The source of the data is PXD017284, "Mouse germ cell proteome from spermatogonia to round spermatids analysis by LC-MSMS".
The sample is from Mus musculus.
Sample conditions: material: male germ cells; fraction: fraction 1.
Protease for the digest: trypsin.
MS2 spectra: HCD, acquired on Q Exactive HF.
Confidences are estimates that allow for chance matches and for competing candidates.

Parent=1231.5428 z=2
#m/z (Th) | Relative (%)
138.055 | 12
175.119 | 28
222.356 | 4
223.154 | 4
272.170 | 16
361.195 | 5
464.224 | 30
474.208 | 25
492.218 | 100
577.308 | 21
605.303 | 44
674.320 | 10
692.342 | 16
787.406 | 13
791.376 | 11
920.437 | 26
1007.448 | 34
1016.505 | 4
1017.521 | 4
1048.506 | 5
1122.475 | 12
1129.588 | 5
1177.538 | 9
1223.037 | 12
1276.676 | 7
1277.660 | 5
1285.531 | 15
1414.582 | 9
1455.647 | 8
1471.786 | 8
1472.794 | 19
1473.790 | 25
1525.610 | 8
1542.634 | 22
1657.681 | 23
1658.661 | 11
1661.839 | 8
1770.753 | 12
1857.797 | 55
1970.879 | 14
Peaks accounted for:
175.119  y1
361.195  y2
791.376  y6
1007.448  y8
1122.475  y9
1285.531  y10
1414.582  y11
1542.634  y12
1657.681  y13
1770.753  y14
1857.797  y15
1970.879  y16
492.218  b5
605.303  b6
692.342  b7
920.437  b9
1048.506  b10
1177.538  b11
1455.647  b13
1525.610  y12-NH3
474.208  b5-H2O
674.320  b7-H2O
787.406  b8-H2O
464.224  a5
577.308  a6
1223.037  precursor-NH3++
Match: [Gln->pyro-Glu]-QAATHISLDQEYDSESSQQWR, 99%
Mods: cyclisation to pyroglutamate on the N-terminus
Molecular formula: C104H152N30O40
Precursor mass error: -2.9 ppm
Explained intensity: 81%
Bonds covered: 12 of 20
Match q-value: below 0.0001
From protein: Trafficking protein particle complex 8 (Trappc8, A0A286YCX6)
Organism: Mus musculus
Measured neutral mass: 2461.071 Da